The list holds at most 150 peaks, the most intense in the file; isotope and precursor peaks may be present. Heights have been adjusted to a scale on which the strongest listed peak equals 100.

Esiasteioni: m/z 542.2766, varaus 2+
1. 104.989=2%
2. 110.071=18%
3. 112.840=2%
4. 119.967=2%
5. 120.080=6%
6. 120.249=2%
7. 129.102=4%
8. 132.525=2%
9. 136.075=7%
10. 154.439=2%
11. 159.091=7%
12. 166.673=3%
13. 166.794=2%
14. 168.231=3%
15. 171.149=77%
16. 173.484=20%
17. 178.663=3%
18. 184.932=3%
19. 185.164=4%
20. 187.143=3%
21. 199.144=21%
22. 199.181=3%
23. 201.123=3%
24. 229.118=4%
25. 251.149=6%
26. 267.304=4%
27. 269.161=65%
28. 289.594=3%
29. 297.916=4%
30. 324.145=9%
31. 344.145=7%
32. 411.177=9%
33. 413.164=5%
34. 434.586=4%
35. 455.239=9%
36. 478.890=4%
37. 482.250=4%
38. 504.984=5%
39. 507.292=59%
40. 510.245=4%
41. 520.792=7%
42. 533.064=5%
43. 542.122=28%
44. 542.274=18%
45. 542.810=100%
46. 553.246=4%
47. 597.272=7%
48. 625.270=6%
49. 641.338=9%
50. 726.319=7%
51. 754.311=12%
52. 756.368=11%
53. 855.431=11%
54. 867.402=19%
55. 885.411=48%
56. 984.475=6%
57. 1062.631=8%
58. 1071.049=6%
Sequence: VVEDVSWHL
Certainty: near certain
PTMs: none | Cleavages seen: 6 of 8 | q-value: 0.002 | Species: Homo sapiens
Peak assignments: 269.161 [y2+], 455.239 [y3+], 641.338 [y5+], 756.368 [y6+], 885.411 [y7+], 984.475 [y8+], 199.144 [b2+], 251.149 [y2-H2O+], 867.402 [y7-H2O+], 171.149 [a2+], 542.274 [prec++], 201.123 [int VE-CO], 229.118 [int VE], 324.145 [int WH], 344.145 [int VED], 411.177 [int SWH], 510.245 [int VSWH], 110.071 [imm H], 159.091 [imm W]

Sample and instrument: Sample organism: Homo sapiens. Sample details: run type: fraction series; strain: SK-N-MC expressing HLA-A*02:01; material: cells; health: Ewing sarcoma; treatment: untreated; extract: HLA class I peptides (bb7.2 immunoprecipitation); fraction: 4. The peptides under study were measured in the absence of a protease digestion step. Analysis was carried out on Orbitrap Fusion.